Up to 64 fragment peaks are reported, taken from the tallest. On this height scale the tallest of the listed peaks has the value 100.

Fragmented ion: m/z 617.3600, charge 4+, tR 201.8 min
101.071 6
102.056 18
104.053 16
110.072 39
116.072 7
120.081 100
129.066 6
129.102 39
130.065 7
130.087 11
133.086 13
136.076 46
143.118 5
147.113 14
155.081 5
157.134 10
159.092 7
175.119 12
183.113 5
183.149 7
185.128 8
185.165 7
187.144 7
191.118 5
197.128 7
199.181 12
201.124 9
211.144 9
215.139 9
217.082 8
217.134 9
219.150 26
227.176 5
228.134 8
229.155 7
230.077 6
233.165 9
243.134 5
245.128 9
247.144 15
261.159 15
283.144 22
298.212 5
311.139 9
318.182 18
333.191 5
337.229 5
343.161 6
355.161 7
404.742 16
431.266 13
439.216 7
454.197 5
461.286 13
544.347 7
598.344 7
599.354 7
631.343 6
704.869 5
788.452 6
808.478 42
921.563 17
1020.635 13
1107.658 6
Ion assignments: 120.081 is imm(F), 808.478 is y7, 110.072 is imm(H), 219.150 is a2, 318.182 is b3, 102.056 is imm(E), 921.563 is y8, 404.742 is y7++, 247.144 is b2, 261.159 is int(FL), 431.266 is b4, 461.286 is y4, 1020.635 is y9, 175.119 is y1, 199.181 is int(II-CO), 157.134 is int(AI-CO), 215.139 is int(IE-CO), 233.165 is int(FL-CO), 211.144 is int(LP), 185.128 is int(AI), 598.344 is y5, 183.149 is int(LP-CO), 544.347 is b5, 101.071 is int(GA-CO), 129.066 is int(GA), 298.212 is int(AII), 243.134 is int(IE), 333.191 is y3, 227.176 is int(II)
Possible peptides: {"FVAIIIEASGGGAFLVLPLHKTGR": 0.90}
Modified residues: none
Elemental formula: C116H188N30O29
Calculated mass: 2465.4159 Da
Mass error: -2.0 ppm
Bond coverage: 11 of 23
Protein: Coronin-1C (CORO1C, Q9ULV4)
Residues: 45-68
Protein's organism: Homo sapiens
Measured neutral mass: 2465.411 Da
Residues the ladder does not order: F1-V2, I6-L15, P18-L19, T22-G23

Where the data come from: The sample was obtained from Homo sapiens. Sample details: material: peripheral blood mononuclear cells; treatment: inflammatory stimulation plus dexamethasone; extract: nuclear proteins; method: Q Exactive LC-MS/MS. Cleaved with trypsin. Note that fragmentation was by HCD.